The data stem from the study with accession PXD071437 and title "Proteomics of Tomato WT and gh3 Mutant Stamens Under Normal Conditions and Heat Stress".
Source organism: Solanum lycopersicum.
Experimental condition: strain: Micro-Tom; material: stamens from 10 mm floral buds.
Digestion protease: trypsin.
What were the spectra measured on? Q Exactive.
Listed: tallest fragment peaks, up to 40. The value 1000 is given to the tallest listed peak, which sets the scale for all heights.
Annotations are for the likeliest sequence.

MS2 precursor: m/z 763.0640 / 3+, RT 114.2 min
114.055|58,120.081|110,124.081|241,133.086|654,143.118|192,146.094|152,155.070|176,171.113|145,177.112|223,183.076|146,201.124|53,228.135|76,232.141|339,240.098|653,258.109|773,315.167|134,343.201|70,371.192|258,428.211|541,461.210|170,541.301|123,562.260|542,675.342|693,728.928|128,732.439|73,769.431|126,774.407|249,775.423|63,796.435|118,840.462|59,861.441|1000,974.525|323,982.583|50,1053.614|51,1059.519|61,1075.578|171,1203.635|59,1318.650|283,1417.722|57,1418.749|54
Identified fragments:
ion	m/z
y2 +GR	232.141
y4 +ND	461.210
y5 +T	562.260
y6 +I	675.342
y7 +V	774.407
y8 +S	861.441
y9 +I	974.525
y10 +T	1075.578
y11 +Q	1203.635
y12 +D	1318.650
y13 +V	1417.722
b1 +[+42.0106]-A	114.055
b3 +SG	258.109
b4 +L	371.192
b5 +G	428.211
b6 +L	541.301
b2-H2O	183.076
b3-H2O	240.098
a4	343.201
int GL-CO	143.118
int GL	171.113
int SL	201.124
int GLG	228.135
int SGLG	315.167
Sequence: [+42.0106]-ASGLGLESLVDQTISVITNDGR
Confidence: 0.99
PTMs: acetylation on the N-terminus | Molecular formula: C96H163N27O37 | Error: -0.1 ppm | Matched intensity: 75% | Bond coverage: 16 of 21 | From protein: U6 snRNA-associated Sm-like protein LSm8 (LOC101267415, A0A3Q7H2V6) | Position in protein: 2-23 | Protein's organism: Solanum lycopersicum | Observed mass: 2286.170 Da | Order not fixed by the main ion series: S2-G3, E7-L9, N19-D20, G21-R22